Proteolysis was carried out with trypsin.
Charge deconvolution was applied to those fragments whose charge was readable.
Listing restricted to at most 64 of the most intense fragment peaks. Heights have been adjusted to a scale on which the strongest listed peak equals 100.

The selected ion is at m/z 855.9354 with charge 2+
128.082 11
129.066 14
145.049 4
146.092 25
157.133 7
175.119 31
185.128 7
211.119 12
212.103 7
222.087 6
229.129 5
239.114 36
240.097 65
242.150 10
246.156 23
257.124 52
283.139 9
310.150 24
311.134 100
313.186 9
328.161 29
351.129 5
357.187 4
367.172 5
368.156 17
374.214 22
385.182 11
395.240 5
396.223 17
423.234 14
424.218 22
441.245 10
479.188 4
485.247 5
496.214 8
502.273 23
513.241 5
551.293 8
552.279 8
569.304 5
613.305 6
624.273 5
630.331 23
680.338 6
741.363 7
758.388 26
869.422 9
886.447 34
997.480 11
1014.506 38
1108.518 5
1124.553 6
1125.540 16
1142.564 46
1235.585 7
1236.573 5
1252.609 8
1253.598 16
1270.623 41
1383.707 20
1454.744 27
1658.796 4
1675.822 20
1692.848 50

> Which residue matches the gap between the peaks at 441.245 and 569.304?
Gap 128.059: glutamine (Q), residue mass 128.059.

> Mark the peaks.
b3-NH3 at 311.13, b2-NH3 at 240.10, b2 at 257.12, y9 at 1142.56, y10 at 1270.62, y8 at 1014.51, b2-H2O at 239.11, y7 at 886.45, y1 at 175.12, b3 at 328.16, y12 at 1454.74, y6 at 758.39, b3-H2O at 310.15, y5 at 630.33, y2 at 246.16, y4 at 502.27, y3 at 374.21, b4-NH3 at 424.22, y11 at 1383.71, y10-NH3 at 1253.60, y9-NH3 at 1125.54, b4-H2O at 423.23, y8-NH3 at 997.48, int(QQQ) at 385.18, int(LQ) at 242.15, b4 at 441.25, y7-NH3 at 869.42, int(QAL) at 313.19, b5-NH3 at 552.28, b5-H2O at 551.29, y6-NH3 at 741.36, int(AL-CO) at 157.13, int(AL) at 185.13, b6-NH3 at 680.34, y5-NH3 at 613.31, b5 at 569.30, a2 at 229.13, y4-NH3 at 485.25, int(QQQQ) at 513.24, y3-NH3 at 357.19

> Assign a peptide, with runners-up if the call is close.
QQALQQQQQQQQAR, 0.99

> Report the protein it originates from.
Cyclin-T-like isoform X1 (LOC118279530, A0A9R0DIF4, Spodoptera frugiperda), residues 351 to 364 (shared; other genes: 1).

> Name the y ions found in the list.
y1, y2, y3, y4, y5, y6, y7, y8, y9, y10, y11 and y12.

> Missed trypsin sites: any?
It has none.